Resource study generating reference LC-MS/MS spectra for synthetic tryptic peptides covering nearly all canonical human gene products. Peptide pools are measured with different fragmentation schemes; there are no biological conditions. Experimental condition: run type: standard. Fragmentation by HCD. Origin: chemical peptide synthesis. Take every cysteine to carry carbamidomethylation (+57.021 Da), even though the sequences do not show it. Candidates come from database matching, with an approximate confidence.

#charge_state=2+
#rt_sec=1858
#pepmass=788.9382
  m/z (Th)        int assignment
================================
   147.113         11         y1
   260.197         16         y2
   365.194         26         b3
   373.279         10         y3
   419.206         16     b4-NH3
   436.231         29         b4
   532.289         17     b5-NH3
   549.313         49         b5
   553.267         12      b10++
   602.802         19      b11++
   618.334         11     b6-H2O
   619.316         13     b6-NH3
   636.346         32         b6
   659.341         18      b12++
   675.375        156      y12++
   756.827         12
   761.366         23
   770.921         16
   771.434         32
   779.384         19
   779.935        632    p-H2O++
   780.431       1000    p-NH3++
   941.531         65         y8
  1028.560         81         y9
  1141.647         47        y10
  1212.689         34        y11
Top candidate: QVHALSPEENVIIK (99%)
Formula: C70H117N19O22 | Mass error: -0.1 ppm | Order not fixed by the main ion series: Q1-V2, P7-N10